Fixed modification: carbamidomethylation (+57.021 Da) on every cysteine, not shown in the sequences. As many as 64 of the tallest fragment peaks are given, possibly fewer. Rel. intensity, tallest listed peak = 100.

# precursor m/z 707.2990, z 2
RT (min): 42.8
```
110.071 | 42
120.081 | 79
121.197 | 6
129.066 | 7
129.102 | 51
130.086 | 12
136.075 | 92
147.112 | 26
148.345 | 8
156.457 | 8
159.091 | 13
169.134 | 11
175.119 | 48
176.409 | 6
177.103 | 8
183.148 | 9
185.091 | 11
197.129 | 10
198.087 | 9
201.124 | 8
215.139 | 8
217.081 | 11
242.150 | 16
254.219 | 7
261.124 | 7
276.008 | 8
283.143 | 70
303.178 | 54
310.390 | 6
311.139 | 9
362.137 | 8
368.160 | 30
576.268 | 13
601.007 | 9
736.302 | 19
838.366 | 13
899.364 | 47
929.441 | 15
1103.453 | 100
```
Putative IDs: {"FYGFYCTGDGAR": "secure, 99%"}
Modifications: only the fixed ones; Monoisotopic mass: 1412.5819 Da; Matched intensity: 62%; Cleavages seen: 7 of 11; From protein: acetate--CoA ligase (LOC409624, A0A7M7SNZ2); Residues: 529-540; Species: Apis mellifera; Neutral mass: 1412.583 Da; Residues whose order the peaks leave open: F1-Y2, T7-D9, G10-A11
Assignments: Imm-F = 120.081 | internal-GA = 129.066 | Imm-Y = 136.075 | y1 = 175.119 | a2 = 283.143 | y3 = 303.178 | b2 = 311.139 | b3 = 368.160 | y6 = 576.268 | y7 = 736.302 | y8 = 899.364 | y10 = 1103.453

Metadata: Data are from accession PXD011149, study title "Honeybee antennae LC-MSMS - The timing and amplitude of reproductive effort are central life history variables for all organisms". The sample derives from Apis mellifera. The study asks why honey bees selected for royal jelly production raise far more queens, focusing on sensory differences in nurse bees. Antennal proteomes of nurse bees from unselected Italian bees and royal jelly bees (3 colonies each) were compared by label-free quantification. The digesting enzyme was trypsin. Recorded on Q Exactive.